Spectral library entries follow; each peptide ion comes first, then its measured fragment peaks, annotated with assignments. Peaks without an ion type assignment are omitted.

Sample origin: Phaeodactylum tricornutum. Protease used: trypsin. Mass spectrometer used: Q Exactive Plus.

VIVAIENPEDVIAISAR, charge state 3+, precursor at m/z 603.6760
(143.117, 6) [int VA-CO]
(157.133, 12) [int AI-CO]
(158.091, 8) [y1-NH3]
(171.112, 7) [int VA]
(175.118, 33) [y1]
(185.128, 12) [int AI]
(185.164, 100) [a2]
(199.106, 7) [int PE-CO]
(201.122, 8) [int IS]
(213.159, 53) [b2]
(215.138, 9) [int IE-CO]
(227.101, 10) [int PE]
(243.133, 7) [int IE]
(246.154, 6) [y2]
(284.195, 14) [int IVA]
(312.226, 12) [b3]
(316.160, 8) [y3-NH3]
(333.186, 19) [y3]
(342.127, 22) [int PED]
(357.175, 5) [int IEN]
(383.264, 18) [b4]
(397.280, 6) [int IVAI]
(413.238, 5) [int VAIE]
(428.212, 5) [int AIEN]
(446.269, 30) [y4]
(496.348, 6) [b5]
(517.307, 74) [y5]
(527.280, 6) [y10-NH3++]
(630.391, 48) [y6]
(729.460, 13) [y7]
(739.434, 7) [b7]
(844.486, 32) [y8]
(973.529, 7) [y9]
(1070.582, 21) [y10]
ID confidence: 99%

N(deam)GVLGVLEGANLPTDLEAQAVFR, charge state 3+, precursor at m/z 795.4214
(171.112, 26) [int LG]
(175.119, 38) [y1]
(199.106, 8) [int PT]
(201.123, 27) [int DL-CO]
(215.139, 6) [int LE-CO]
(228.134, 8) [int NL]
(229.117, 7) [int DL]
(243.133, 9) [int LE]
(244.129, 36) [a3]
(270.181, 8) [int GVL]
(272.123, 38) [b3]
(296.123, 11) [int PTD-H2O]
(299.171, 7) [int ANL]
(314.134, 49) [int PTD]
(322.187, 34) [y2]
(329.146, 8) [int EAQ]
(357.215, 10) [a4]
(385.207, 9) [b4]
(399.222, 10) [int GVLE]
(414.234, 7) [a5]
(421.252, 10) [y3]
(427.217, 18) [int LPTD]
(442.228, 28) [b5]
(492.291, 29) [y4]
(513.305, 9) [a6]
(541.297, 26) [b6]
(556.257, 10) [int PTDLE]
(620.353, 32) [y5]
(623.822, 22) [y11++]
(654.385, 9) [b7]
(691.388, 78) [y6]
(783.420, 7) [b8]
(820.431, 58) [y7]
(911.473, 9) [b10]
(933.522, 31) [y8]
(1025.538, 7) [b11]
(1048.544, 37) [y9]
(1138.619, 16) [b12]
(1149.580, 36) [y10]
(1228.635, 34) [y11-H2O]
(1246.643, 100) [y11]
(1359.719, 6) [y12]
ID confidence: 95%

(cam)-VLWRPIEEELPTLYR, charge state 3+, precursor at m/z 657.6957
(136.075, 16) [imm. Y]
(161.080, 7) [y2-NH3++]
(175.118, 22) [y1]
(215.138, 6) [int TL]
(242.185, 76) [a2]
(270.180, 14) [b2]
(325.185, 20) [y5++]
(451.264, 9) [y3]
(552.312, 19) [y4]
(632.339, 8) [y5-NH3]
(649.365, 100) [y5]
(758.415, 7) [y12++]
(762.448, 16) [y6]
(808.444, 59) [b13-H2O++]
(842.941, 8) [y13-NH3++]
(851.448, 88) [y13++]
(891.494, 8) [y7]
(907.990, 43) [y14++]
(1020.533, 8) [y8]
(1080.581, 11) [b8]
(1181.632, 11) [a9]
(1209.620, 33) [b9]
(1359.712, 19) [y11]
ID confidence: 85%